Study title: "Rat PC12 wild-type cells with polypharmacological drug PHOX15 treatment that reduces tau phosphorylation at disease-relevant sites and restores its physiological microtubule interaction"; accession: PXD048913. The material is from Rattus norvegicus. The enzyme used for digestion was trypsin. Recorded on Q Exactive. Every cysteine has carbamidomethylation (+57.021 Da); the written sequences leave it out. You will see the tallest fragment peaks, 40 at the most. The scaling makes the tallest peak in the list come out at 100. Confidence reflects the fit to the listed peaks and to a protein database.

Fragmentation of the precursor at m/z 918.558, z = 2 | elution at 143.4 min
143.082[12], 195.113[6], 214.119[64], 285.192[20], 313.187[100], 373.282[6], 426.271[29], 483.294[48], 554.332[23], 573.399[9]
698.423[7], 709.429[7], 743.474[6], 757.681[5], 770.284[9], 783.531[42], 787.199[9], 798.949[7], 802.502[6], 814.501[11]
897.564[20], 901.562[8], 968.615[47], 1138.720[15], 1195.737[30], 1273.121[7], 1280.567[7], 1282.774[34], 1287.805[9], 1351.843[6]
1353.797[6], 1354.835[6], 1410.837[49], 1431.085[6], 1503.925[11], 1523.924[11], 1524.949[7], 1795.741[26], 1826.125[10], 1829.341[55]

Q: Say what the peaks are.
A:
mz,ion
373.282,y3
573.399,y5
783.531,y7
968.615,y9
1138.720,y11
1195.737,y12
1282.774,y13
1353.797,y14
1410.837,y15
1523.924,y16
143.082,b1
214.119,b2
313.187,b3
426.271,b4
483.294,b5
554.332,b6
285.192,a3

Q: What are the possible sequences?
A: (+43.01)-VAVLGASGGIGQPLSLLLK
Probability: 90%

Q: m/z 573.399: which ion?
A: At m/z 573.399 the ion is y5, which denotes the last 5 residues (SLLLK), charge 1+.

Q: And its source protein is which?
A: Malate dehydrogenase, mitochondrial (Mdh2, P04636), residues 27 to 45; the same sequence is also encoded elsewhere (other genes: 1).

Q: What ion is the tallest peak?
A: m/z 313.187: b3, the first 3 residues (VAV), charge 1+.

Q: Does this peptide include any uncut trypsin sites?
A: Missed sites: 0.